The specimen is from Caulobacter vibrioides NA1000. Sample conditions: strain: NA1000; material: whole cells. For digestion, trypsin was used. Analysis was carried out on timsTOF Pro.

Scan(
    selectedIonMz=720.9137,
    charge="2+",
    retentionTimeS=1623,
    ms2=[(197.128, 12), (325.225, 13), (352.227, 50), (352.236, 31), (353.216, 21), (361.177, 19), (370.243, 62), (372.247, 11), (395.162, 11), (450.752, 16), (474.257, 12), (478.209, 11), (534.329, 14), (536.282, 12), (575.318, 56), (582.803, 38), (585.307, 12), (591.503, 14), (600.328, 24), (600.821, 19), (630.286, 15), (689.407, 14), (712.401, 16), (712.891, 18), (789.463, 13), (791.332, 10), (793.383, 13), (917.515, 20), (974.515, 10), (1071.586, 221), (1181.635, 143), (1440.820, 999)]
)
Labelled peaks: y3 +ADR at 361.177, y5 +TL at 575.318, y7 +TL at 789.463, y8 +Q at 917.515, y9 +G at 974.515, y10 +P at 1071.586, y11²⁺ +Q at 600.328, b3 +KIQ at 370.243, y8-NH3²⁺ at 450.752, y11-H2O at 1181.635, b3-H2O at 352.236, b3-NH3 at 353.216, prec-NH3²⁺ at 712.401, prec at 1440.820
Candidates:
* KIQPGQTLTLADR, 99%
Molecular formula: C62H109N19O20
Intensity explained: 85%
Backbone bonds with an ion: 7 of 12
Protein: Dual-specificity RNA pseudouridine synthase RluF (CCNA_00898, A0A0H3C4W2)
Residues: 52-64
Organism: Caulobacter vibrioides
Neutral mass: 1439.813 Da
Order not shown by the fragments: K1-I2, T7-L8, T9-L10, A11-R13